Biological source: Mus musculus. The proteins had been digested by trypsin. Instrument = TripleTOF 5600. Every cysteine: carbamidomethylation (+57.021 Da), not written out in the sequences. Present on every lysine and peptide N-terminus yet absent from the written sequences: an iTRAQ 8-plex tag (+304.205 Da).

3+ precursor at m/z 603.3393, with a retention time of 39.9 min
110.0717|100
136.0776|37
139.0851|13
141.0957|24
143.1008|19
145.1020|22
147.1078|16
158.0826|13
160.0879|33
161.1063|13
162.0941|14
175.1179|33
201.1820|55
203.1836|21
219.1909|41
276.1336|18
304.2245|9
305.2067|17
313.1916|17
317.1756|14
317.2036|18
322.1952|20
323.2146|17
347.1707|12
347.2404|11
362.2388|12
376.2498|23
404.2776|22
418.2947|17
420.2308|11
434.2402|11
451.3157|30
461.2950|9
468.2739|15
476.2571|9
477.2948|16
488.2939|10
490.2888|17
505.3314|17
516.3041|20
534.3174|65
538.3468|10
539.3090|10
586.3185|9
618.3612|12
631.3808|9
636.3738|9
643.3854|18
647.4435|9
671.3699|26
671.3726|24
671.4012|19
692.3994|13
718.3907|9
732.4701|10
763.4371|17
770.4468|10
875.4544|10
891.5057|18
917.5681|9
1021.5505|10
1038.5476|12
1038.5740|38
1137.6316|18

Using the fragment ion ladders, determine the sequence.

In neutral form, the 3+ precursor at m/z 603.3393 has a mass of 1806.996 Da.

For the y series, read from the C-terminus and start from water plus a proton (19.018):
y1 175.1179: +156.1001 = R
y? 692.3994: +517.2815 = a gap of unknown composition
y? 763.4371: +71.0377 = A
y? 891.5057: +128.0686 = Q
y? 1038.5740: +147.0683 = F
y? 1137.6316: +99.0576 = V
Step from the last y ion to MH+: 670.37 = a gap of unknown composition

Start at 1.007 (a proton) and follow the b series from the N-terminus:
b1 376.2498: +375.2425 = A with the terminal +304.21
b2 477.2948: +101.0450 = T
b3 534.3174: +57.0226 = G
b4 671.3726: +137.0552 = H
b5 770.4468: +99.0742 = V

So far the sequence reads ATGHVFQA[517.2815 Da]R, with masses in place of the unread parts.

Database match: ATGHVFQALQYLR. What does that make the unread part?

LQYL weighs 517.290, for the gap of 517.2815.
Peptide mass: 1807.005 Da (calculated).

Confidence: 0.99
Assigned peaks: 110.0717 -> imm H; 136.0776 -> imm Y; 175.1179 -> y1; 347.1707 -> internal-FQA; 376.2498 -> b1; 434.2402 -> y3-NH3; 477.2948 -> b2; 516.3041 -> b3-H2O; 534.3174 -> b3; 671.3726 -> b4; 692.3994 -> y5; 763.4371 -> y6; 770.4468 -> b5; 891.5057 -> y7; 1021.5505 -> y8-NH3; 1038.5740 -> y8; 1137.6316 -> y9